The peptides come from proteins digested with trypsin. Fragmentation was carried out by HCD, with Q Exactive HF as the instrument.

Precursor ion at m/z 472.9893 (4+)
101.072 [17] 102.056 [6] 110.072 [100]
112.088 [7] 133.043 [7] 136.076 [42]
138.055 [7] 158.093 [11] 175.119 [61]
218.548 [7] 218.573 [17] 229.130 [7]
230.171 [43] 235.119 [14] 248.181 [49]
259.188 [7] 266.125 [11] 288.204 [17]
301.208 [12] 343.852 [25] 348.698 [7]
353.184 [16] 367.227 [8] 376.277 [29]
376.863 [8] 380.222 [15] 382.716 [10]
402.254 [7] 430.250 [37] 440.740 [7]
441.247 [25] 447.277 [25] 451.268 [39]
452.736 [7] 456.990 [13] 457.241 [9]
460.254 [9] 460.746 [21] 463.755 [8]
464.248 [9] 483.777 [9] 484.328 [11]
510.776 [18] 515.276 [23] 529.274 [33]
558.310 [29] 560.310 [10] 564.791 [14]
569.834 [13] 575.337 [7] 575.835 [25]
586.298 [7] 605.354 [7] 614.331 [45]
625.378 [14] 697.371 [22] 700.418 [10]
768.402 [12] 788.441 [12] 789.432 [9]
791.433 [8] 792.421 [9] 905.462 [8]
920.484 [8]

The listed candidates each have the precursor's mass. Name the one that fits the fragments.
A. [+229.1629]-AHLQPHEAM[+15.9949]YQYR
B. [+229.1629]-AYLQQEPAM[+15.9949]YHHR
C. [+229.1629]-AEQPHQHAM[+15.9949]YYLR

Answer: C
Count the b and y ions that match: 2 for A, 2 for B and 14 for C.

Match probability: 0.99
Peak identities: 101.07 is imm Q, 102.06 is imm E, 110.07 is imm H, 112.09 is imm R-NH3, 136.08 is imm Y, 158.09 is y(1)-NH3, 175.12 is y(1), 230.17 is intact tag, 235.12 is int PH, 266.13 is int HQ, 288.20 is y(2), 301.21 is b(1), 353.18 is b(7) 3+, 376.86 is b(8) 3+, 402.25 is a(2), 430.25 is b(2), 451.27 is y(3), 456.99 is p-CH4SO 4+, 457.24 is p-CH4SO 4+ isotope, 460.75 is b(6) 2+, 529.27 is b(7) 2+, 558.31 is b(3), 564.79 is b(8) 2+, 614.33 is y(4), 697.37 is y(5)-CH4SO, 768.40 is y(6)-CH4SO, 792.42 is b(5), 905.46 is y(7)-CH4SO, 920.48 is b(6)